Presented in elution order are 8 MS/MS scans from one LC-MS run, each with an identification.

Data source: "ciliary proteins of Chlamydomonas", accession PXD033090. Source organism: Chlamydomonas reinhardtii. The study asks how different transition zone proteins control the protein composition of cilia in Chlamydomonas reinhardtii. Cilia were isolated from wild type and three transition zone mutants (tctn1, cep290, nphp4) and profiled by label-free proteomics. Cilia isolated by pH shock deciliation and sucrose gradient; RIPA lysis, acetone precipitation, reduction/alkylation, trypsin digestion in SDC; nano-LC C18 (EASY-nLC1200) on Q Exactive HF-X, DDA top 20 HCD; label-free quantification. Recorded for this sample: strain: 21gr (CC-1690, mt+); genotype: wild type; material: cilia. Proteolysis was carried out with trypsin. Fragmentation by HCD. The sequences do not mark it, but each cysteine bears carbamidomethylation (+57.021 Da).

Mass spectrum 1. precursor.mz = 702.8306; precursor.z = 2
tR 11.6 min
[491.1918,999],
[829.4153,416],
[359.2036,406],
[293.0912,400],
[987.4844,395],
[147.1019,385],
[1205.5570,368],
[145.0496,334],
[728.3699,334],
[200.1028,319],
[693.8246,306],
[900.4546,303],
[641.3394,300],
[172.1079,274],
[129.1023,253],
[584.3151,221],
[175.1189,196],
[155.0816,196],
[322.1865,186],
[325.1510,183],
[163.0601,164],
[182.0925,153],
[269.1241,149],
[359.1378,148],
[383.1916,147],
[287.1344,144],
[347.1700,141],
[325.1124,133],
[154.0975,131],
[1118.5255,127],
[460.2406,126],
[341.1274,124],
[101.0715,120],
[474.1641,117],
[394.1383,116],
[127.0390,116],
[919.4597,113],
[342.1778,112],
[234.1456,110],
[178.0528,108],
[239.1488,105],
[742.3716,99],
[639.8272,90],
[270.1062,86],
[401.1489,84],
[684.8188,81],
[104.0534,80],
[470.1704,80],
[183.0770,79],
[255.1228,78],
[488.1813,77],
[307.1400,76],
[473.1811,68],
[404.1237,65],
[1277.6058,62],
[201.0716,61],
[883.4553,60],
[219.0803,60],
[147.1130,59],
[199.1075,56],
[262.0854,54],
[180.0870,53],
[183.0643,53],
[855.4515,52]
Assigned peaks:
- 175.1189: y1 +R
- 359.2036: y3 +PS
- 584.3151: y6 +PGA
- 641.3394: y7 +G
- 728.3699: y8 +S
- 829.4153: y9 +T
- 900.4546: y10 +A
- 987.4844: y11 +S
- 1118.5255: y12 +M
- 1205.5570: y13 +S
- 200.1028: b2 +QA
- 287.1344: b3 +S
- 342.1778: y3-17
- 182.0925: b2-18
- 183.0770: b2-17
- 269.1241: b3-18
- 270.1062: b3-17
- 401.1489: b4-17
- 488.1813: b5-17
- 101.0715: a1
- 172.1079: a2
- 693.8246: precursor-18^2
- 155.0816: internal-GP
- 219.0803: internal-SM
- 104.0534: Imm-M
ID: QASMSATSGPGAPSR
Probability correct: 0.99

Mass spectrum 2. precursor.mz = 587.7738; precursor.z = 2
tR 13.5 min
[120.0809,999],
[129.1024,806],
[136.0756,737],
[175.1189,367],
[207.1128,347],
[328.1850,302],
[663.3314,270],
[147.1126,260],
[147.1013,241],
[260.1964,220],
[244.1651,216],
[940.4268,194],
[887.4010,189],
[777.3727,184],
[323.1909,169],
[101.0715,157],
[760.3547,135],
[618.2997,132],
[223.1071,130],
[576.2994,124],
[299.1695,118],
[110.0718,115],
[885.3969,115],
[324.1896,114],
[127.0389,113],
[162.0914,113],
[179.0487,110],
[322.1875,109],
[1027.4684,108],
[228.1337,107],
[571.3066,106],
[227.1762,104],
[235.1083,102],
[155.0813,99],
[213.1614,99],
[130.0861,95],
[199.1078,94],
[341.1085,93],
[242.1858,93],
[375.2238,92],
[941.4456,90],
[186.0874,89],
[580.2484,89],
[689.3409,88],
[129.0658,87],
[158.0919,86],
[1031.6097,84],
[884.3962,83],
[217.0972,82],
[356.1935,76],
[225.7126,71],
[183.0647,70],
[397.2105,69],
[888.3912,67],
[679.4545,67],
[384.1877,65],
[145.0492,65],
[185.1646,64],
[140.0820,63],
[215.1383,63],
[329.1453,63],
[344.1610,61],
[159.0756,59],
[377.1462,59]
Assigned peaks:
- 147.1126: y1 +K
- 244.1651: y2 +P
- 576.2994: y6
- 663.3314: y7 +S
- 777.3727: y8 +N
- 940.4268: y9 +Y
- 1027.4684: y10 +S
- 235.1083: b2 +FS
- 129.1024: y1-18
- 130.0861: y1-17
- 760.3547: y8-17
- 217.0972: b2-18
- 207.1128: a2
- 120.0809: Imm-F
- 136.0756: Imm-Y
ID: FSYNSGTSSPK
Probability correct: 0.99

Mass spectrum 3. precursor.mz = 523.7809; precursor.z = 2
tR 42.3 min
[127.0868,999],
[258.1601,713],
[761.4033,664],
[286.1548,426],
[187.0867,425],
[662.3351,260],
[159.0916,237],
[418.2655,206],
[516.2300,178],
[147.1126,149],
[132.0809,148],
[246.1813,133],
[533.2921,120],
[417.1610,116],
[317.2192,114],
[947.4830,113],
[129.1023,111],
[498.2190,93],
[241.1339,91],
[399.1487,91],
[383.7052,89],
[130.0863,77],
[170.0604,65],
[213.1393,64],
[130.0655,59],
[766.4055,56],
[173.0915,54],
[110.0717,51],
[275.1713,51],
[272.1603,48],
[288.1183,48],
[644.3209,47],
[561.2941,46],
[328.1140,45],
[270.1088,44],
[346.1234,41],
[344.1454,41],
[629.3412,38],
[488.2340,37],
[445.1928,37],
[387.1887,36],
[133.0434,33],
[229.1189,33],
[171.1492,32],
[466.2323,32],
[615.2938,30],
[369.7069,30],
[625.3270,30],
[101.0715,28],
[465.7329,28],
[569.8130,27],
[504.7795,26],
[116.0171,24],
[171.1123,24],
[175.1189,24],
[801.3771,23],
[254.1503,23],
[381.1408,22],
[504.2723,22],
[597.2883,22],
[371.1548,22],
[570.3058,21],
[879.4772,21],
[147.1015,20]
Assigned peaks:
- 147.1126: y1 +K
- 246.1813: y2 +V
- 317.2192: y3 +A
- 418.2655: y4 +T
- 533.2921: y5 +D
- 662.3351: y6 +E
- 761.4033: y7 +V
- 947.4830: y8 +W
- 286.1548: b2 +VW
- 801.3771: b7
- 129.1023: y1-18
- 130.0863: y1-17
- 644.3209: y6-18
- 465.7329: y8-17^2
- 258.1601: a2
- 171.1123: internal-AV
- 173.0915: internal-TA
- 229.1189: internal-VE
- 254.1503: internal-TAV-18
- 270.1088: internal-DTA-18
- 272.1603: internal-TAV
- 288.1183: internal-DTA
- 328.1140: internal-EDT-18
- 344.1454: internal-VED
- 346.1234: internal-EDT
- 387.1887: internal-DTAV
- 417.1610: internal-EDTA
- 445.1928: internal-VEDT
- 159.0916: Imm-W
- 466.2323: y8-17^2 M+1
ID: VWVEDTAVK
Probability correct: 0.99

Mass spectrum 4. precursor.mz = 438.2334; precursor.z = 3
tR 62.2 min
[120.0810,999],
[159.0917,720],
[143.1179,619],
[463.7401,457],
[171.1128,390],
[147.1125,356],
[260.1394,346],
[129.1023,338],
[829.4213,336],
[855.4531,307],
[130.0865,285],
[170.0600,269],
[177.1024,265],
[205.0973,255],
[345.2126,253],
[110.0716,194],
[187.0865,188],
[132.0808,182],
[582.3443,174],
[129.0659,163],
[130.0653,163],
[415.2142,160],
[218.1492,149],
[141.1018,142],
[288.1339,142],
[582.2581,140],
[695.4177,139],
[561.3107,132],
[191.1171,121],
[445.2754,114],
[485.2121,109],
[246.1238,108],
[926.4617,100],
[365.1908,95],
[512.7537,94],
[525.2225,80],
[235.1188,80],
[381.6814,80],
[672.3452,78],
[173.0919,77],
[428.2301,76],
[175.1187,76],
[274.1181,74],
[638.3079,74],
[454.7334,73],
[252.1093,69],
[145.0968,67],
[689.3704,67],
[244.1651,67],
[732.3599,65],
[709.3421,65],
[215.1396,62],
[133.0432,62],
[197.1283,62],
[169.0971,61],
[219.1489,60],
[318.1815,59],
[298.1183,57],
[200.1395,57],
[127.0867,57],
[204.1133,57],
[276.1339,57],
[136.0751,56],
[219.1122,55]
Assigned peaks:
- 147.1125: y1 +K
- 218.1492: y2 +A
- 445.2754: y4 +NL
- 582.3443: y5 +H
- 695.4177: y6 +L
- 855.4531: y7 +C
- 428.2301: y7^2
- 171.1128: b2 +VA
- 129.1023: y1-18
- 130.0865: y1-17
- 200.1395: y2-18
- 512.7537: y8-17^2
- 143.1179: a2
- 244.1651: a3
- 365.1908: internal-LHN
- 525.2225: internal-CLHN
- 110.0716: Imm-H
- 133.0432: Imm-C(cam)
- 159.0917: Imm-W
ID: VATWCLHNLAK
Probability correct: 0.99

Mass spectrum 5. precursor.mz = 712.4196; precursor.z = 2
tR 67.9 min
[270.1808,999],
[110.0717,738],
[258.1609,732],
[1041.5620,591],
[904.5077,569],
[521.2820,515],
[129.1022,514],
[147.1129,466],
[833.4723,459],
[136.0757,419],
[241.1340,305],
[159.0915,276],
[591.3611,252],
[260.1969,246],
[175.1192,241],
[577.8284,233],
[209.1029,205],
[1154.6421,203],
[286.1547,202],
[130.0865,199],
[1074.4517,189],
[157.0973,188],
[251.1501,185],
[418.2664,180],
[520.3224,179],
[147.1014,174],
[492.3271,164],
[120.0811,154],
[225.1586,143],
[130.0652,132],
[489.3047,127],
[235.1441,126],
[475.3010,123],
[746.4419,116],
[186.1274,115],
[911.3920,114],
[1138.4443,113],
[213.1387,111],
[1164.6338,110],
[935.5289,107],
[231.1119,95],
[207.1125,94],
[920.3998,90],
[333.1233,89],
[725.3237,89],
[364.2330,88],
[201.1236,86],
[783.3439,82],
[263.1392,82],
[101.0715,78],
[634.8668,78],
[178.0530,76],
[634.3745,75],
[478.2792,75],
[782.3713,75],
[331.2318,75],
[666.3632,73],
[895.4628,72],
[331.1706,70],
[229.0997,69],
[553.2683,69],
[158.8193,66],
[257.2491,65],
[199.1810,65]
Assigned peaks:
- 147.1129: y1 +K
- 260.1969: y2 +L
- 331.2318: y3 +A
- 418.2664: y4 +S
- 489.3047: y5 +A
- 746.4419: y8 +TGV
- 833.4723: y9 +S
- 904.5077: y10 +A
- 1041.5620: y11 +H
- 521.2820: y11^2
- 1154.6421: y12 +L
- 577.8284: y12^2
- 634.3745: y13^2 +I
- 157.0973: b2 +GV
- 270.1808: b3 +I
- 520.3224: b5 +LH
- 591.3611: b6 +A
- 935.5289: b10
- 1164.6338: b13 +ASA
- 130.0865: y1-17
- 129.1022: a2
- 492.3271: a5
- 209.1029: internal-HA
- 251.1501: internal-LH
- 364.2330: internal-ILH
- 110.0717: Imm-H
ID: GVILHASTGVASALK
Probability correct: 0.99

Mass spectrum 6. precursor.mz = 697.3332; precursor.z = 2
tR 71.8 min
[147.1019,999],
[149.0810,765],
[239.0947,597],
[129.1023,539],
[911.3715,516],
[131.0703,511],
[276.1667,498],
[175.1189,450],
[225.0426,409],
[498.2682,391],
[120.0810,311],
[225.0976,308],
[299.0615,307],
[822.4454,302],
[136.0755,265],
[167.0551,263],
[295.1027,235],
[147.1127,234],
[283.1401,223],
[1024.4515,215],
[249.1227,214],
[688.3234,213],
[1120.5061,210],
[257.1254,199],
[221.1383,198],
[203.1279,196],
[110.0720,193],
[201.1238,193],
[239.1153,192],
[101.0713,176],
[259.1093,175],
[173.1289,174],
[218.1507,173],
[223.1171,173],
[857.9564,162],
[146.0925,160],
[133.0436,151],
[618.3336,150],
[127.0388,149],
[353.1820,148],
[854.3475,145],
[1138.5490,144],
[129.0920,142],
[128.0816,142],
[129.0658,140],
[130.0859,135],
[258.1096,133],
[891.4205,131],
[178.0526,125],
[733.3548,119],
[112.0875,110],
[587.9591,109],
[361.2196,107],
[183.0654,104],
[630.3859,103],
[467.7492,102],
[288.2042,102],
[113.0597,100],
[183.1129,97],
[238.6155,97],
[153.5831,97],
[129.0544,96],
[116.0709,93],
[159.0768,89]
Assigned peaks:
- 175.1189: y1 +R
- 276.1667: y2 +T
- 854.3475: y7
- 911.3715: y8 +G
- 1024.4515: y9 +L
- 257.1254: b2 +QQ
- 1120.5061: y10-17
- 239.1153: b2-18
- 353.1820: b3-17
- 101.0713: a1
- 688.3234: precursor-18^2
- 112.0875: Imm-R-17
ID: QQLLGSMNMDTR
Probability correct: 0.99

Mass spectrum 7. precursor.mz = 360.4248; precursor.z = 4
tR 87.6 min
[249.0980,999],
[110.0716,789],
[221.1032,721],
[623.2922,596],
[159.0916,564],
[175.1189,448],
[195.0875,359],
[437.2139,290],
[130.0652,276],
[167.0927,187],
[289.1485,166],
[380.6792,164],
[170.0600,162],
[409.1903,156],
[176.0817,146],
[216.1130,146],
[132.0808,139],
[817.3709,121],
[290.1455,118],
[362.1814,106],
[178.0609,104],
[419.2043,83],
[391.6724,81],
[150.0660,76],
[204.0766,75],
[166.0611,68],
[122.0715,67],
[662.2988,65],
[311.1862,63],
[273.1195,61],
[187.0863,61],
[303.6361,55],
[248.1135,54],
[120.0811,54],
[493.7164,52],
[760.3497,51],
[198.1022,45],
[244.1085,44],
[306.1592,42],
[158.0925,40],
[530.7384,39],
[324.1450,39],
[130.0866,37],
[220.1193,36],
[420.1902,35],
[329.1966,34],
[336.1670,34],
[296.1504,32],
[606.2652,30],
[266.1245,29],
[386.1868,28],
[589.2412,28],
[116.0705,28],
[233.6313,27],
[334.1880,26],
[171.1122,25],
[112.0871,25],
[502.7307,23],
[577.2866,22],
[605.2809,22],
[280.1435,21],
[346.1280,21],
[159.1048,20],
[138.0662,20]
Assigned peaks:
- 175.1189: y1 +R
- 290.1455: y2 +D
- 437.2139: y3 +F
- 623.2922: y4 +W
- 760.3497: y5 +H
- 380.6792: y5^2
- 817.3709: y6 +G
- 409.1903: y6^2
- 530.7384: y8^2 +GW
- 266.1245: b2 +QH
- 158.0925: y1-17
- 273.1195: y2-17
- 420.1902: y3-17
- 606.2652: y4-17
- 303.6361: y4-17^2
- 493.7164: y7-17^2
- 248.1135: b2-18
- 249.0980: b2-17
- 362.1814: b3-17
- 419.2043: b4-17
- 605.2809: b5-17
- 662.2988: b6-17
- 167.0927: internal-GH-28
- 171.1122: internal-LG
- 195.0875: internal-GH
- 216.1130: internal-GW-28
- 244.1085: internal-GW
- 296.1504: internal-HW-28
- 324.1450: internal-HW
- 110.0716: Imm-H
- 112.0871: Imm-R-17
- 120.0811: Imm-F
- 159.0916: Imm-W
ID: QHLGWGHWFDR
Probability correct: 0.99

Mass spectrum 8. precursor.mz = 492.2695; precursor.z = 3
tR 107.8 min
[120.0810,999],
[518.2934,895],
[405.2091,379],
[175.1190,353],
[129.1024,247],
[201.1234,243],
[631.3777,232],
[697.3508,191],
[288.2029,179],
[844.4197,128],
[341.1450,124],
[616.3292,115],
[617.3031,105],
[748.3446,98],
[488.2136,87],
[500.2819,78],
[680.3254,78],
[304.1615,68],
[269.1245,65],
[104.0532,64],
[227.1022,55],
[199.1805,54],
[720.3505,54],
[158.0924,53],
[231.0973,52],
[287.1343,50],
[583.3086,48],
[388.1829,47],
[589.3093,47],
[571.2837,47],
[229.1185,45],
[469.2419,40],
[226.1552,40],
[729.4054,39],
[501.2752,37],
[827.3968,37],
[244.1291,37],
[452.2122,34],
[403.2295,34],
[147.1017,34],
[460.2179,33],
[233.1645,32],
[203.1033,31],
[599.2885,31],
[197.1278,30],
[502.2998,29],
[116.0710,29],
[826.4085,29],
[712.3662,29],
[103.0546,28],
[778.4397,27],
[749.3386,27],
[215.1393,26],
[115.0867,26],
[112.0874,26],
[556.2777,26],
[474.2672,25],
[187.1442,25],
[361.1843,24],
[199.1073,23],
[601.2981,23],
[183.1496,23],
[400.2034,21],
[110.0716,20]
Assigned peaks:
- 175.1190: y1 +R
- 304.1615: y2 +E
- 405.2091: y3 +T
- 518.2934: y4 +L
- 631.3777: y5 +L
- 778.4397: y6 +F
- 229.1185: b2 +DL
- 583.3086: b5 +KPE
- 697.3508: b6 +N
- 844.4197: b7 +F
- 158.0924: y1-17
- 287.1343: y2-17
- 388.1829: y3-17
- 500.2819: y4-18
- 680.3254: b6-17
- 826.4085: b7-18
- 827.3968: b7-17
- 201.1234: a2
- 187.1442: internal-LT-28
- 197.1278: internal-LT-18
- 199.1073: internal-PE-28
- 203.1033: internal-TE-28
- 215.1393: internal-LT
- 226.1552: internal-KP
- 227.1022: internal-PE
- 231.0973: internal-TE
- 341.1450: internal-PEN
- 469.2419: internal-KPEN
- 488.2136: internal-PENF
- 601.2981: internal-PENFL
- 112.0874: Imm-R-17
- 120.0810: Imm-F
ID: DLKPENFLLTER
Probability correct: 0.99
Likely also present: ERPSFMINVDLR [z=3] - y2 288.2029, y3 403.2295, y4 502.2998, b5 617.3031, b6 748.3446